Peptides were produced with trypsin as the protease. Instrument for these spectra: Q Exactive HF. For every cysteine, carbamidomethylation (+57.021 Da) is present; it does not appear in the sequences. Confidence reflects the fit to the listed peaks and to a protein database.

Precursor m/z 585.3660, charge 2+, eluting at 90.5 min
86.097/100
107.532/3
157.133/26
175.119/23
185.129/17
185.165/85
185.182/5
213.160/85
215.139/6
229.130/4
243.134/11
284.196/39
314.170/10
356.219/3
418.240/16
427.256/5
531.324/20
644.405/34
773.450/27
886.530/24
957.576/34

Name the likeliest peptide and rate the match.
VLAIELITAAR (prob. 0.99)

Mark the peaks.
{"imm. L/I": 86.097, "b2": 213.160, "a2": 185.165, "b3": 284.196, "y9": 957.576, "y6": 644.405, "y7": 773.450, "int(LA-CO)": 157.133, "y8": 886.530, "y1": 175.119, "y5": 531.324, "int(LA)": 185.129, "y4": 418.240, "int(IE)": 243.134, "int(AIE)": 314.170, "int(IT)": 215.139, "int(LAIE)": 427.256, "y2-NH3": 229.130, "int(IEL)": 356.219}

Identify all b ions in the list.
b2 and b3.

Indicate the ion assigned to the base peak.
At m/z 86.097 the ion is imm. L/I, which denotes the immonium ion of leucine or isoleucine.